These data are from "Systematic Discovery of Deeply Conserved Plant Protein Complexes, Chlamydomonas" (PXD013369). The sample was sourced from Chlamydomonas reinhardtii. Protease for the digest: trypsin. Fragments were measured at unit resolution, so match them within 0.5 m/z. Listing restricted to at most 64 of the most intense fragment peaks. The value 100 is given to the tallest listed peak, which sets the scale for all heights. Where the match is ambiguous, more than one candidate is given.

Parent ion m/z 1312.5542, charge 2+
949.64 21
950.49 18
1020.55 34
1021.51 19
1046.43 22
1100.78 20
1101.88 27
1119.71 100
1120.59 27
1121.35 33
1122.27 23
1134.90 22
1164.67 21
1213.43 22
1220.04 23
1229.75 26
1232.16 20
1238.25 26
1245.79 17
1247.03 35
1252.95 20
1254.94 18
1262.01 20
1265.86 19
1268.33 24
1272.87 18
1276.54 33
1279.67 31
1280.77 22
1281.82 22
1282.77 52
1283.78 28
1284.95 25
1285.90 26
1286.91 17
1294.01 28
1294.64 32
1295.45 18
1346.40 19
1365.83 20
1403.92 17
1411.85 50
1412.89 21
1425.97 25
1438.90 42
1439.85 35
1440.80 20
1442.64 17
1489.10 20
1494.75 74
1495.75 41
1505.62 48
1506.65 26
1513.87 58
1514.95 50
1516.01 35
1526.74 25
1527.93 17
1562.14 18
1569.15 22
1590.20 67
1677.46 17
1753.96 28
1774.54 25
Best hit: KGLSAGLDDYVYEDNLDNDDDFM - probable
Modifications: none; Precursor error: +1.2 ppm; Explained intensity: 27%; Cleavages seen: 6 of 22; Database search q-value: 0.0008; From protein: Uncharacterized protein (CHLRE_06g308850v5, A0A2K3DRI2); Position in protein: 214-236; Species: Chlamydomonas reinhardtii; Precursor neutral mass: 2623.094 Da
Identified fragments:
949.64 21 ?
950.49 18 ?
1020.55 34 b10
1021.51 19 b10 isotope
1046.43 22 ?
1100.78 20 ?
1101.88 27 ?
1119.71 100 b11
1120.59 27 b11 isotope
1121.35 33 ?
1122.27 23 ?
1134.90 22 ?
1164.67 21 ?
1213.43 22 y10
1220.04 23 ?
1229.75 26 ?
1232.16 20 ?
1238.25 26 ?
1245.79 17 ?
1247.03 35 ?
1252.95 20 ?
1254.94 18 ?
1262.01 20 ?
1265.86 19 ?
1268.33 24 ?
1272.87 18 ?
1276.54 33 ?
1279.67 31 ?
1280.77 22 ?
1281.82 22 ?
1282.77 52 b12
1283.78 28 b12 isotope
1284.95 25 ?
1285.90 26 ?
1286.91 17 ?
1294.01 28 ?
1294.64 32 ?
1295.45 18 ?
1346.40 19 ?
1365.83 20 ?
1403.92 17 ?
1411.85 50 b13
1412.89 21 b13 isotope
1425.97 25 ?
1438.90 42 ?
1439.85 35 ?
1440.80 20 ?
1442.64 17 ?
1489.10 20 ?
1494.75 74 ?
1495.75 41 ?
1505.62 48 y12
1506.65 26 y12 isotope
1513.87 58 ?
1514.95 50 ?
1516.01 35 ?
1526.74 25 b14
1527.93 17 b14 isotope
1562.14 18 ?
1569.15 22 ?
1590.20 67 ?
1677.46 17 ?
1753.96 28 b16
1774.54 25 ?